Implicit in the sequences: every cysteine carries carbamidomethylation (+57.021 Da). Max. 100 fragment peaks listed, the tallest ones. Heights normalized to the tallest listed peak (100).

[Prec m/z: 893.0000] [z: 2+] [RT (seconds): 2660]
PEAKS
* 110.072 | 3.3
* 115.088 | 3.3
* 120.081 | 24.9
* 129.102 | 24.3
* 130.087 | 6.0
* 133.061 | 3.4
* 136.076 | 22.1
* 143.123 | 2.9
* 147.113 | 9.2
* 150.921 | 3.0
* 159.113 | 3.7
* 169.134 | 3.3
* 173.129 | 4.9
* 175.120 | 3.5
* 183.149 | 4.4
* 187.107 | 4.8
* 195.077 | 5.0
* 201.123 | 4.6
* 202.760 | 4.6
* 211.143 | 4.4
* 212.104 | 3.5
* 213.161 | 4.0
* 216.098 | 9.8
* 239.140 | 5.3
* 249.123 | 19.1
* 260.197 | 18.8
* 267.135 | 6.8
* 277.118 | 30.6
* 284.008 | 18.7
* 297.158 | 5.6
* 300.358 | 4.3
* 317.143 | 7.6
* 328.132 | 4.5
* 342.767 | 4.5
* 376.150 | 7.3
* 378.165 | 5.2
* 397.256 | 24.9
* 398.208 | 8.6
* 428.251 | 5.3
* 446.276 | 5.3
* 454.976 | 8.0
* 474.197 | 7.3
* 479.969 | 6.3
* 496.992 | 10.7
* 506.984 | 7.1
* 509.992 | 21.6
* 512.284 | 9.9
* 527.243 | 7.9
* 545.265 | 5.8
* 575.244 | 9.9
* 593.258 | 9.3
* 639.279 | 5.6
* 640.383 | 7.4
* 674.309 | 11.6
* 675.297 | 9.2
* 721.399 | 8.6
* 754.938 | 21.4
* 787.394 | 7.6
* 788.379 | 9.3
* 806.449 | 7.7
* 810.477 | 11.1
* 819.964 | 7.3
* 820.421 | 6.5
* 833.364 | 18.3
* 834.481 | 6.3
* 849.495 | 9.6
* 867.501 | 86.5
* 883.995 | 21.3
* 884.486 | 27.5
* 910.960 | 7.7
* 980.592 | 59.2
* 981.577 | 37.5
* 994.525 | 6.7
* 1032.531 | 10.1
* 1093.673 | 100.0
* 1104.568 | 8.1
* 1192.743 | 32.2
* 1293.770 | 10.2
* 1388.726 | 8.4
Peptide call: FETNTVLLGGLKDHLK (prob. 0.99)
Modified residues: none | Molecular formula: C81H133N21O24 | Monoisotopic mass: 1783.9832 Da | Precursor error: +1.2 ppm | Explained intensity: 67% | Protein match: Glutamine--fructose-6-phosphate aminotransferase [isomerizing] 2 (GFPT2, O94808) | Precursor neutral mass: 1783.985 Da
Labelled peaks: immonium H 110.072, immonium F 120.081, y1-H2O 129.102, y1-NH3 130.087, y1 147.113, int(TV-CO) 173.129, int(TV) 201.123, int(VL) 213.161, int(TN) 216.098, a2 249.123, y2 260.197, b2 277.118, int(TNT) 317.143, b3 378.165, y3 397.256, int(NTVL) 428.251, b4-H2O 474.197, y4 512.284, b5-H2O 575.244, b5 593.258, y5 640.383, b6-H2O 674.309, b6-NH3 675.297, y14++ 754.938, b7-H2O 787.394, b7-NH3 788.379, y7 810.477, y8-H2O 849.495, y8 867.501, precursor-H2O++ 883.995, precursor-NH3++ 884.486, y9 980.592, b10 1032.531, y10 1093.673, y11 1192.743, y12 1293.770, b13 1388.726

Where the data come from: Taxon: Homo sapiens. Fragmentation used: HCD.